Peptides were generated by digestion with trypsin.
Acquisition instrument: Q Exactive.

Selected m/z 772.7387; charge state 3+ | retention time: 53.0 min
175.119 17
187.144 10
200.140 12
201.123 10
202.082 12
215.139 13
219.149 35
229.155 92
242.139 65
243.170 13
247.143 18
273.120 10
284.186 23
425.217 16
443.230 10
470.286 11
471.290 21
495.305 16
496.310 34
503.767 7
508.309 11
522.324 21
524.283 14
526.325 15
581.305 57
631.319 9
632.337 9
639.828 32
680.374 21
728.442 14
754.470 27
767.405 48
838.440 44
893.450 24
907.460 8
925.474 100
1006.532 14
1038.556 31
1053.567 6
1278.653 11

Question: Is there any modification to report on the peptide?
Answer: No reportable modification.

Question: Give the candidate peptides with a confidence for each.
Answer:
1. VFGAKEFNISNALSASVGVSYR (very high, 99%)

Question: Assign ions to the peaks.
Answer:
- 175.119: y1
- 200.140: int AK
- 201.123: int IS
- 202.082: int SN
- 219.149: a2
- 247.143: b2
- 273.120: int SNA
- 425.217: y3
- 503.767: b9^2
- 524.283: y4
- 581.305: y5
- 631.319: b12-NH3^2
- 632.337: b6
- 639.828: b12^2
- 680.374: y6
- 767.405: y7
- 838.440: y8
- 893.450: b8
- 907.460: y17^2
- 925.474: y9
- 1006.532: b9
- 1038.556: y10
- 1278.653: b12

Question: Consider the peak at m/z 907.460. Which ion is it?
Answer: m/z 907.460 is assigned as y17^2, that is, the last 17 residues (EFNISNALSASVGVSYR), charge 2+.